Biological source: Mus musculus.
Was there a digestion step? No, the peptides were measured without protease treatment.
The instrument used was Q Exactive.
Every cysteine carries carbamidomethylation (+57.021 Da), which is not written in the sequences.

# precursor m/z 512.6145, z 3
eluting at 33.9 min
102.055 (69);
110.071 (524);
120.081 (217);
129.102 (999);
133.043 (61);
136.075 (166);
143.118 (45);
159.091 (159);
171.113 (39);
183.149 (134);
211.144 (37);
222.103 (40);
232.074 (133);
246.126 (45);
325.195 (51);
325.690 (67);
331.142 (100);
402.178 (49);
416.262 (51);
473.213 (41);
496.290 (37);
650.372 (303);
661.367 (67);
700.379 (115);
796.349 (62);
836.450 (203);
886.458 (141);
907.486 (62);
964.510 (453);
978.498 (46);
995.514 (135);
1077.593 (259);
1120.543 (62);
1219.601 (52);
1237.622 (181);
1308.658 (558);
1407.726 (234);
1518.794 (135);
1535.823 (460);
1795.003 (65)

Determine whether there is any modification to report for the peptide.
No, none.

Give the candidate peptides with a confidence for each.
KVACIGAWHPARVA (99%)

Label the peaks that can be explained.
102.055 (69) [?];
110.071 (524) [imm H];
120.081 (217) [?];
129.102 (999) [?];
133.043 (61) [imm C(cam)];
136.075 (166) [?];
143.118 (45) [?];
159.091 (159) [imm W];
171.113 (39) [y2-H2O];
183.149 (134) [?];
211.144 (37) [b2-NH3];
222.103 (40) [?];
232.074 (133) [int AC];
246.126 (45) [?];
325.195 (51) [int PAR];
325.690 (67) [y6^2+];
331.142 (100) [int VAC];
402.178 (49) [int ACIG];
416.262 (51) [y4];
473.213 (41) [?];
496.290 (37) [y5-NH3];
650.372 (303) [y6];
661.367 (67) [?];
700.379 (115) [b7];
796.349 (62) [?];
836.450 (203) [y7];
886.458 (141) [b8];
907.486 (62) [y8];
964.510 (453) [y9];
978.498 (46) [?];
995.514 (135) [?];
1077.593 (259) [y10];
1120.543 (62) [?];
1219.601 (52) [?];
1237.622 (181) [y11];
1308.658 (558) [y12];
1407.726 (234) [y13];
1518.794 (135) [?];
1535.823 (460) [p];
1795.003 (65) [?]

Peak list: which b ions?
b7 and b8.

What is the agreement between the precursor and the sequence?
The theoretical m/z is 512.6136, which gives an error of +1.7 ppm.

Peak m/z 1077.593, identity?
The peak at m/z 1077.593 is assigned to y10, which represents the last 10 residues (IGAWHPARVA), charge 1+.

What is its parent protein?
Large ribosomal subunit protein uL3 (Rpl3, P27659), residues 250 to 263.